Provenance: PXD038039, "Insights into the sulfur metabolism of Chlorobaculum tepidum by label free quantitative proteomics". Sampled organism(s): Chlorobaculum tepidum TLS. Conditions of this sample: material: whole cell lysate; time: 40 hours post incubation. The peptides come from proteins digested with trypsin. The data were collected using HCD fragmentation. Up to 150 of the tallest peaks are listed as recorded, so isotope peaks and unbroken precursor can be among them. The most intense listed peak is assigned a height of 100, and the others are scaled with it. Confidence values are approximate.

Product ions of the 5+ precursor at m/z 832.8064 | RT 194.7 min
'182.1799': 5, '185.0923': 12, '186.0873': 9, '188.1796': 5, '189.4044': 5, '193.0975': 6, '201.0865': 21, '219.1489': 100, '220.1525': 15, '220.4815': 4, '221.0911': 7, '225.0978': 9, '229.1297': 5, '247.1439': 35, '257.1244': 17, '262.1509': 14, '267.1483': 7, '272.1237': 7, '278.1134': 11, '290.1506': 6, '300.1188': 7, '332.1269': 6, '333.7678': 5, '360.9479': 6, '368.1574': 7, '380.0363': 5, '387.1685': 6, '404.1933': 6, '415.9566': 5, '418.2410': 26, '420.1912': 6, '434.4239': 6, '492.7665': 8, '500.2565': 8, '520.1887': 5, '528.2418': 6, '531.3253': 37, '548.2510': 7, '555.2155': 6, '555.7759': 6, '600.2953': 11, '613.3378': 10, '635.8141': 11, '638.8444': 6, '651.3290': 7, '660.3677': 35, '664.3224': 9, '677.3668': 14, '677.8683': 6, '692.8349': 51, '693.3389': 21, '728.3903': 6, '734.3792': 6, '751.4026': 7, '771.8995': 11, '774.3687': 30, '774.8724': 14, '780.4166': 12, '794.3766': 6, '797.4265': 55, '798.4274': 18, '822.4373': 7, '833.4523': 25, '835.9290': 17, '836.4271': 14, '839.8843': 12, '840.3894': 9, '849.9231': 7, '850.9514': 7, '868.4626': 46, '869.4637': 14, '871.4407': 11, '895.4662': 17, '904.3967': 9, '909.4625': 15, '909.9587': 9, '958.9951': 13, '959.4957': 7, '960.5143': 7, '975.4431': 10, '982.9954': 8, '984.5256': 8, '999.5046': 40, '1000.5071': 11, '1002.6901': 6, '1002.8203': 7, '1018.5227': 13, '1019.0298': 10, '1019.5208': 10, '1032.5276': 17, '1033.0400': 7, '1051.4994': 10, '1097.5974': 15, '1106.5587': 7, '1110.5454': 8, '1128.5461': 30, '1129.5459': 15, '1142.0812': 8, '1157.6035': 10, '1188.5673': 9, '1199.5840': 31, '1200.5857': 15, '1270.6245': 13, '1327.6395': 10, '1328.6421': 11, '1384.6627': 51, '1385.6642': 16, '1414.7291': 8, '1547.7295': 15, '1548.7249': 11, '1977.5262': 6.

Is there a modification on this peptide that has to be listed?
No, none.

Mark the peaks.
262.1509	y2+ +SR
418.2410	y4+ +GV
531.3253	y5+ +L
660.3677	y6+ +E
797.4265	y7+ +H
868.4626	y8+ +A
999.5046	y9+ +M
500.2565	y9++
1128.5461	y10+ +E
1199.5840	y11+ +A
600.2953	y11++
1270.6245	y12+ +A
635.8141	y12++
1327.6395	y13+ +G
664.3224	y13++
1384.6627	y14+ +G
692.8349	y14++
1547.7295	y15+ +Y
774.3687	y15++
839.8843	y16++ +M
975.4431	y19++ +AAE
247.1439	b2+ +FV
958.9951	b17++
1032.5276	b18++ +F
1110.5454	y10-H2O+
555.7759	y10-H2O++
219.1489	a2+
186.0873	int(GGA)
193.0975	int(YG-CO)
201.0865	int(AE)
221.0911	int(YG)
229.1297	int(QQ-CO)
257.1244	int(QQ)
272.1237	int(AAE)
278.1134	int(YGG)
290.1506	int(FAA)
332.1269	int(AEM)
404.1933	int(QQF)
220.1525	a2+ M+1
693.3389	y14++ M+1
774.8724	y15++ M+1
798.4274	y7+ M+1
840.3894	y16++ M+1
869.4637	y8+ M+1
959.4957	b17++ M+1
1000.5071	y9+ M+1
1129.5459	y10+ M+1
1200.5857	y11+ M+1
1328.6421	y13+ M+1
1385.6642	y14+ M+1
1548.7249	y15+ M+1

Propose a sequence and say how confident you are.
FVTTDPVSAHELHLLQQFFAAEMYGGAAEMAHELGVSR
Confidence: 99%

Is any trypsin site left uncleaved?
No missed sites.